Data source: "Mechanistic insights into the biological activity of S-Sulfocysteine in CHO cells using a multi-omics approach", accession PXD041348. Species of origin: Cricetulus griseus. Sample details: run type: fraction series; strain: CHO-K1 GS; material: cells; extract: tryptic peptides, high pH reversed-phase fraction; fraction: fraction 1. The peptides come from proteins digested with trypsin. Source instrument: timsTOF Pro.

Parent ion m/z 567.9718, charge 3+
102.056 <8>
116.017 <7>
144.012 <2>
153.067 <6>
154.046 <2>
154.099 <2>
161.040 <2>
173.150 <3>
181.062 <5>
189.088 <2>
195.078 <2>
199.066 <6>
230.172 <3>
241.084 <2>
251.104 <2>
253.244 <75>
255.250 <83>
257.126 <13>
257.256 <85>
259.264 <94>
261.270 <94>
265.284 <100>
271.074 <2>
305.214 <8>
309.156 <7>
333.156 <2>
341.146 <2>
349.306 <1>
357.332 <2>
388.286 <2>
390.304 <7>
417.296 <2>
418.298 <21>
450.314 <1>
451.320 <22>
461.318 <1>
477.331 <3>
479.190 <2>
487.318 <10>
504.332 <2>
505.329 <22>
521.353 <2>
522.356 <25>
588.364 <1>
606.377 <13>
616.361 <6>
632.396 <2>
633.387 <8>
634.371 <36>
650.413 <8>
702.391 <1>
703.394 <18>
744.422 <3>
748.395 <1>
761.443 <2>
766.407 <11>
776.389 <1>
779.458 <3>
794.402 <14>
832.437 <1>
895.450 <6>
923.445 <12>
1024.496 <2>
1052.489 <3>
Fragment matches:
634.371 → b3
522.356 → y2
451.320 → y1
505.329 → b2
418.298 → b1
794.402 → b4
606.377 → a3
923.445 → b5
766.407 → a4
487.318 → b2-18
650.413 → y3
102.056 → immonium E
633.387 → y3-17
305.214 → intact tag
390.304 → a1
895.450 → a5
616.361 → b3-18
477.331 → a2
1052.489 → b6
779.458 → y4
761.443 → y4-18
1024.496 → a6
776.389 → b4-18
Likeliest peptide: (tmtpro)-LSEC(cam)EEQAK(tmtpro)
Estimated confidence: very strong
Lower-ranked matches: none
PTMs: a TMTpro tag on the N-terminus, carbamidomethylation on C4 and a TMTpro tag on K9 | Chemical formula: C59[13C]14H122N14[15N]4O25S | Calculated monoisotopic mass: 1700.8900 Da | Mass error: +2.1 ppm | Backbone bonds with an ion: 8 of 8 | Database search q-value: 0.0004 | Residues the ladder does not order: none